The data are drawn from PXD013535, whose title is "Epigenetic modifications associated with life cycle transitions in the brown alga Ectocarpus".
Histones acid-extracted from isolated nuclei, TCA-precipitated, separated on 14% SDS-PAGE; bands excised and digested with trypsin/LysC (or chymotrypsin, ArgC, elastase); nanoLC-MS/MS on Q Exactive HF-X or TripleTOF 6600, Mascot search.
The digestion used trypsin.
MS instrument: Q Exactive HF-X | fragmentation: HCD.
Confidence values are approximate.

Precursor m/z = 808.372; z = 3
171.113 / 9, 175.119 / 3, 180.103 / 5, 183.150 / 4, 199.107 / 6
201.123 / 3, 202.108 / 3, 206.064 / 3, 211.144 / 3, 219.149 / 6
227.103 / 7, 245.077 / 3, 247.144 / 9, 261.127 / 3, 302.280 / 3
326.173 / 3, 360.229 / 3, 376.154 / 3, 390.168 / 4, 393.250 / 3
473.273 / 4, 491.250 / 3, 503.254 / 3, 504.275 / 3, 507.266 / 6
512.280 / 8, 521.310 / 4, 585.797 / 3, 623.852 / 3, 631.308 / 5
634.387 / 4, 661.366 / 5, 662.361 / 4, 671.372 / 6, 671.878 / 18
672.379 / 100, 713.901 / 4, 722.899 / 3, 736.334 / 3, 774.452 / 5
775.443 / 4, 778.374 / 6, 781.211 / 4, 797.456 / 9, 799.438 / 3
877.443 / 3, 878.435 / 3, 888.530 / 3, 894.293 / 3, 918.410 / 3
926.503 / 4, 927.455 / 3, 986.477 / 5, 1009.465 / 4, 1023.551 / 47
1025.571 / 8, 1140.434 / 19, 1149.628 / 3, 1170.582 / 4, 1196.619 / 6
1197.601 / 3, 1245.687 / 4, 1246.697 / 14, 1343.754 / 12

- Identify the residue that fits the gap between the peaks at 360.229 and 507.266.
  Observed 147.037, residue mass 147.035, matched to methionine (M) with oxidation.

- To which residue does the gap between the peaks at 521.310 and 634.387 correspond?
  Observed difference: 113.077. Matching residue: leucine or isoleucine (L/I). Residue mass: 113.084.

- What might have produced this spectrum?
  VFIM(ox)DNC(cam)EDLM(ox)PEYLQFVK [0.99]

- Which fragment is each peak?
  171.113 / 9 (?), 175.119 / 3 (?), 180.103 / 5 (?), 183.150 / 4 (?), 199.107 / 6 (?)
201.123 / 3 (?), 202.108 / 3 (?), 206.064 / 3 (?), 211.144 / 3 (?), 219.149 / 6 (a2)
227.103 / 7 (?), 245.077 / 3 (?), 247.144 / 9 (b2), 261.127 / 3 (?), 302.280 / 3 (?)
326.173 / 3 (?), 360.229 / 3 (b3), 376.154 / 3 (int IM(ox)D), 390.168 / 4 (int PEY), 393.250 / 3 (y3)
473.273 / 4 (?), 491.250 / 3 (?), 503.254 / 3 (int PEYL), 504.275 / 3 (?), 507.266 / 6 (b4)
512.280 / 8 (y8++), 521.310 / 4 (y4), 585.797 / 3 (y9++), 623.852 / 3 (?), 631.308 / 5 (int PEYLQ)
634.387 / 4 (y5), 661.366 / 5 (?), 662.361 / 4 (?), 671.372 / 6 (?), 671.878 / 18 (?)
672.379 / 100 (?), 713.901 / 4 (?), 722.899 / 3 (?), 736.334 / 3 (b6), 774.452 / 5 (?)
775.443 / 4 (?), 778.374 / 6 (int PEYLQF), 781.211 / 4 (?), 797.456 / 9 (y6), 799.438 / 3 (?)
877.443 / 3 (?), 878.435 / 3 (?), 888.530 / 3 (?), 894.293 / 3 (?), 918.410 / 3 (?)
926.503 / 4 (y7), 927.455 / 3 (?), 986.477 / 5 (?), 1009.465 / 4 (?), 1023.551 / 47 (y8)
1025.571 / 8 (?), 1140.434 / 19 (b9), 1149.628 / 3 (?), 1170.582 / 4 (y9), 1196.619 / 6 (?)
1197.601 / 3 (?), 1245.687 / 4 (?), 1246.697 / 14 (?), 1343.754 / 12 (?)

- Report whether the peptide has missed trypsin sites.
  Missed sites: 0.

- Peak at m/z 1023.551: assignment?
  The annotation at m/z 1023.551 is y8, which stands for the last 8 residues (PEYLQFVK), charge 1+.